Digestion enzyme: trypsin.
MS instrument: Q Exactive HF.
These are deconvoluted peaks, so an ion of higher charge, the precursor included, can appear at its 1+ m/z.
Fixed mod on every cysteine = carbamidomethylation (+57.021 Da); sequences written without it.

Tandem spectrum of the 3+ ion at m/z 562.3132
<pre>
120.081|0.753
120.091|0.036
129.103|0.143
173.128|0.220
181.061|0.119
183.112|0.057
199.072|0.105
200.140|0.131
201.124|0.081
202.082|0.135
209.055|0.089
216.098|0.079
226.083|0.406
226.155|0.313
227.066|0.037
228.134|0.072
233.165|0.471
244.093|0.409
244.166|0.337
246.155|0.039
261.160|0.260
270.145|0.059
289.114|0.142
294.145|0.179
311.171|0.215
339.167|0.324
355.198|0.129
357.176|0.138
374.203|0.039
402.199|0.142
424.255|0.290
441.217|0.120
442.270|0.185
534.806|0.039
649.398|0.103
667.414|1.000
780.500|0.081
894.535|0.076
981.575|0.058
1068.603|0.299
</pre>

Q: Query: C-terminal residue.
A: It is lysine (K).

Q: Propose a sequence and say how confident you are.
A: ENLFLSSNIPKPTPK
Estimated confidence: 99%

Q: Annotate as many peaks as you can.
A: Imm-F = 120.081, y1-H2O = 129.103, internal-LS-CO = 173.128, internal-LS-H2O = 183.112, internal-NL-CO = 200.140, internal-LS = 201.124, internal-SN = 202.082, a2 = 216.098, b2-H2O = 226.083, y2-H2O = 226.155, b2-NH3 = 227.066, internal-NL = 228.134, internal-LF-CO = 233.165, b2 = 244.093, y2 = 244.166, internal-LF = 261.160, internal-SSN = 289.114, b3-H2O = 339.167, b3 = 357.176, internal-LSSN = 402.199, y4-H2O = 424.255, y4 = 442.270, y10++ = 534.806, y6-H2O = 649.398, y6 = 667.414, y7 = 780.500, y8 = 894.535, y9 = 981.575, y10 = 1068.603

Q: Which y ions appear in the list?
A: y2, y4, y6, y7, y8, y9 and y10.